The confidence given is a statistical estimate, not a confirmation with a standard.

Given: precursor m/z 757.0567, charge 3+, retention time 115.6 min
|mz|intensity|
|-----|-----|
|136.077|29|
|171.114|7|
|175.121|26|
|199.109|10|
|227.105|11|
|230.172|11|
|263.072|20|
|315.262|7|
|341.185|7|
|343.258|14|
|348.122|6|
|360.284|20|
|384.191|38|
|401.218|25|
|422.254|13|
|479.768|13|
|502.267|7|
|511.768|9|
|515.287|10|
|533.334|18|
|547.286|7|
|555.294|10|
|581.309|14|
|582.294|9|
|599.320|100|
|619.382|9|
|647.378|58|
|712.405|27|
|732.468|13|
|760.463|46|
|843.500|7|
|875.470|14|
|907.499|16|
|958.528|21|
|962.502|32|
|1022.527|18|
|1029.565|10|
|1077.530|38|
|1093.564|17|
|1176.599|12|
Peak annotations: 175.121 y1 +R | 401.218 y3 +PE | 502.267 y4 +T | 599.320 y5 +P | 712.405 y6 +I | 875.470 y7 +Y | 962.502 y8 +S | 1077.530 y9 +D | 1176.599 y10 +V | 343.258 b1 +[TMT6plex]-I | 533.334 b2 +W[Trp->Kynurenin] | 647.378 b3 +N | 760.463 b4 +L | 907.499 b5 +M[Oxidation] | 1022.527 b6 +D | 1093.564 b7 +A | 384.191 y3-17 | 581.309 y5-18 | 582.294 y5-17 | 843.500 b5-64 | 958.528 b6-64 | 1029.565 b7-64 | 315.262 a1 | 619.382 a3 | 732.468 a4 | 171.114 internal-AV | 199.109 internal-PT | 227.105 internal-PE | 263.072 internal-M[Oxidation]D | 136.077 immonium Y | 230.172 intact tag
Best candidate: [TMT6plex]-IW[Trp->Kynurenin]NLM[Oxidation]DAVDSYIPTPER
Confidence in the match: fairly confident, 90%
Runners-up: -
PTMs: a TMT 6/10/11-plex tag on the N-terminus, oxidation to kynurenine on W2 and oxidation on M5
Mass error: +8.1 ppm
Bond coverage: 15 of 16
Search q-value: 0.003
Neutral mass: 2268.148 Da
Order not fixed by the main ion series: P15-E16

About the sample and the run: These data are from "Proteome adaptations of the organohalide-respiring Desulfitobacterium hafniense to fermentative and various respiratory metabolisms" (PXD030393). Sample species: Desulfitobacterium hafniense DCB-2. The sample: strain: DCB-2; material: cells; extract: OFF-Gel peptide fraction; fraction: 01. Digestion protease: trypsin. These are HCD spectra acquired on Orbitrap Fusion Lumos.